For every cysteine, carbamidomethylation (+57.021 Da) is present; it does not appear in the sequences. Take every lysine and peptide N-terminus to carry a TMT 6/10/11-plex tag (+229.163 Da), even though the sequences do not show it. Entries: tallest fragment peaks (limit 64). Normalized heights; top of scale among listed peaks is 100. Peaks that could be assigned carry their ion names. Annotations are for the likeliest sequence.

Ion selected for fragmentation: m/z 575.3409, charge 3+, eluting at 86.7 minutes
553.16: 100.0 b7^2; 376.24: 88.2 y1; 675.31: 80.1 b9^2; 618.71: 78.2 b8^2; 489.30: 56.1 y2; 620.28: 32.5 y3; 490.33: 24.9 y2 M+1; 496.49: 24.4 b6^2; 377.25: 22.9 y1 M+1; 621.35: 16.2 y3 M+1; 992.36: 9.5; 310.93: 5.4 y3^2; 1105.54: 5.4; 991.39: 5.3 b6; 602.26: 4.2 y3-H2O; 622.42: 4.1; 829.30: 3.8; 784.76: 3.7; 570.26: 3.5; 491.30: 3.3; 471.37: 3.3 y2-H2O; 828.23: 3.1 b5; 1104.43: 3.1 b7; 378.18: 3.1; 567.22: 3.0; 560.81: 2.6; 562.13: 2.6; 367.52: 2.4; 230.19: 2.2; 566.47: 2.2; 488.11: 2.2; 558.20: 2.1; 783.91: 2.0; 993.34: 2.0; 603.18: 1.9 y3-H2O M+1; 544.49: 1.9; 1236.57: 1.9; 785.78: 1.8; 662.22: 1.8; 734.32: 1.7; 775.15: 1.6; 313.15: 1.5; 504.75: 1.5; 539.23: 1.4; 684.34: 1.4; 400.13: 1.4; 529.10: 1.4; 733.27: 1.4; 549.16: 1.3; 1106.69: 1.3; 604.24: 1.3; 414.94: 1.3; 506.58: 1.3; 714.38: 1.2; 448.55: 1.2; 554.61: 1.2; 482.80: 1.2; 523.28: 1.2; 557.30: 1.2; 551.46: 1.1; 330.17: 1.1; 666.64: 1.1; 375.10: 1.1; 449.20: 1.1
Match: EQLIDYLMLK [secure]
Modifications: only the fixed ones
Theoretical neutral mass: 1722.9996 Da
Mass error: +0.8 ppm
Bonds covered: 5 of 9

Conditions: Organism: Homo sapiens. Doxycycline-induced AT1R-APEX cells, biotin-phenol/H2O2 labeling, TCA precipitation, streptavidin enrichment, LysC/trypsin on-bead digestion, SL-TMT labeling and pooling, Sep-Pak C18; Orbitrap Fusion / Fusion Lumos LC-MS/MS. The sample: material: cells (streptavidin-enriched proximity-labeled proteins); genotype: doxycycline-inducible AT1R-APEX overexpression; extract: biotin-streptavidin enrichment; method: TMT multiplexed labeling, Orbitrap. The peptides come from proteins digested with trypsin. The spectra were recorded with CID fragmentation. Fragment masses are of low resolution, good to about 0.5 m/z.